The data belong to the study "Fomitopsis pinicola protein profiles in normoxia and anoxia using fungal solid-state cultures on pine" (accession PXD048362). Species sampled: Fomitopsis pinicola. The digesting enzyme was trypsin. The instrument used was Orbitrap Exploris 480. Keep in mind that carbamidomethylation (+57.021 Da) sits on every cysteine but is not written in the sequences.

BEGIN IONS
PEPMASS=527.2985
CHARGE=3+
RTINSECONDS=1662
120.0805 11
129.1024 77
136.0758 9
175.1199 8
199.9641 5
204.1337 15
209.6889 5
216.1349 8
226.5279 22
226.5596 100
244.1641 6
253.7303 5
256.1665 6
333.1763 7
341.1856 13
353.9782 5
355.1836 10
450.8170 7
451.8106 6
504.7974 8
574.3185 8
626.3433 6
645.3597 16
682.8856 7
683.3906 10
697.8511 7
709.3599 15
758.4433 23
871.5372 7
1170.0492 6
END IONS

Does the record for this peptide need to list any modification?
No reportable modification.

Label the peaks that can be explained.
129.1024 [y1-H2O+]; 204.1337 [y2+]; 216.1349 [b2+]; 333.1763 [y3+]; 355.1836 [b6++]; 504.7974 [y9++]; 574.3185 [y5+]; 626.3433 [y11++]; 645.3597 [y6+]; 682.8856 [y12++]; 683.3906 [y12++ 13C]; 709.3599 [b6+]; 758.4433 [y7+]; 871.5372 [y8+]

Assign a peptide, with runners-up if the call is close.
SKINEHIIALQEGK
Est. probability: 99%
Next best: none close

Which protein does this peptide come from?
Eukaryotic translation initiation factor 3 subunit L (DAEQUDRAFT_756244, A0A165RDP3, Daedalea quercina), residues 231 to 244 (not unique: other genes encoding it, 1).